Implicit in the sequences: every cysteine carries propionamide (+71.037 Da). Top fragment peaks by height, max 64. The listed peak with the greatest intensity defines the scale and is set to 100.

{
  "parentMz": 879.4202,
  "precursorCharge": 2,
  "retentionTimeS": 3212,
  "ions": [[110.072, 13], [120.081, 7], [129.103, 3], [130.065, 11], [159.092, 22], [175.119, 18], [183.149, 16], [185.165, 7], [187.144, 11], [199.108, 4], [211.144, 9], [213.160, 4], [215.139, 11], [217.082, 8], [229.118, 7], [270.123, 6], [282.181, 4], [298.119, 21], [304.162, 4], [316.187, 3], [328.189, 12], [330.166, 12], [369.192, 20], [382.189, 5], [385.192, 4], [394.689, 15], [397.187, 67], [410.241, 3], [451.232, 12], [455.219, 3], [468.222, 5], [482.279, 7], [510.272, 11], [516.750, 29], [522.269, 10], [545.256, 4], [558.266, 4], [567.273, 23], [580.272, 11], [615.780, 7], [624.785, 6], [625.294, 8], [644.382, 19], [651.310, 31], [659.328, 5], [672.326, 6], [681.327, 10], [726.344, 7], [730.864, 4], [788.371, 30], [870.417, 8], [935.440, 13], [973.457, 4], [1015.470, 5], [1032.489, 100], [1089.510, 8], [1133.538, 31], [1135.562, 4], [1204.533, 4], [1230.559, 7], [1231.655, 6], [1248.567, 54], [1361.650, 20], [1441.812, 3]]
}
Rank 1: (-17.03)-QWVIDTPFHAEFER [very high]
Modifications: cyclisation to pyroglutamate on the N-terminus; Calculated mass: 1756.8209 Da; Mass error: +2.8 ppm; Matched intensity: 82%; Bond coverage: 12 of 13; Neutral mass: 1756.826 Da; Order not shown by the fragments: Q1-W2
Peak labels: imm H = 110.072 | imm F = 120.081 | imm W = 159.092 | y1 = 175.119 | internal VI-CO = 185.165 | internal TP = 199.108 | internal VI = 213.160 | internal DT = 217.082 | internal ID = 229.118 | a2 = 270.123 | b2 = 298.119 | y2 = 304.162 | internal VID = 328.189 | internal IDT = 330.166 | a3 = 369.192 | internal PFH = 382.189 | b3 = 397.187 | y3 = 451.232 | y7^2 = 468.222 | a4 = 482.279 | b4 = 510.272 | y8^2 = 516.750 | y9-H2O^2 = 558.266 | y9^2 = 567.273 | y4 = 580.272 | y10-H2O^2 = 615.780 | y10^2 = 624.785 | b5 = 625.294 | y5 = 651.310 | y11-H2O^2 = 672.326 | y11^2 = 681.327 | b6 = 726.344 | y12^2 = 730.864 | y6 = 788.371 | precursor-H2O^2 = 870.417 | y7 = 935.440 | y8-NH3 = 1015.470 | y8 = 1032.489 | b9-H2O = 1089.510 | y9 = 1133.538 | y10-H2O = 1230.559 | y10 = 1248.567 | y11 = 1361.650

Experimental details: Cleavage enzyme: trypsin. The instrument was Q Exactive.